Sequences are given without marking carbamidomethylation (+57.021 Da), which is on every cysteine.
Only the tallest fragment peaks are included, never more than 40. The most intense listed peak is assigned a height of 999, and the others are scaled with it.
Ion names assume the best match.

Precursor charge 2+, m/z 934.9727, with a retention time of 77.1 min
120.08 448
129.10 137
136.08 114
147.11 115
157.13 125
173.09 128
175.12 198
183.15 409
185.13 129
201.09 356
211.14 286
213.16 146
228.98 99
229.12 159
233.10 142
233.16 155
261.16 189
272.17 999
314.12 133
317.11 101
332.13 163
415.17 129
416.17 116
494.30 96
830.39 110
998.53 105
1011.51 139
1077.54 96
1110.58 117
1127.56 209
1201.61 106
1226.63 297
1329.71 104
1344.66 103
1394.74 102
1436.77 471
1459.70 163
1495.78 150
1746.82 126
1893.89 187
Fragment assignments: 147.11: y1 +K, 494.30: y4 +FSL, 998.53: y8, 1127.56: y9 +E, 1226.63: y10 +V, 1436.77: y12 +PI, 201.09: b2 +EA, 332.13: b3 +M, 129.10: y1-H2O, 314.12: b3-H2O, 415.17: b4-H2O, 173.09: a2, 120.08: immonium F
Likeliest peptide: EAMTPIVEDFELFSLK (secure)
Mods: none; Share of listed intensity explained: 36%; Bonds covered: 8 of 15; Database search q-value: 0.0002; Precursor neutral mass: 1867.931 Da

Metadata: Enzymatic digestion was performed using trypsin. The mass spectrometer used was Orbitrap Exploris 480, with HCD as the fragmentation method.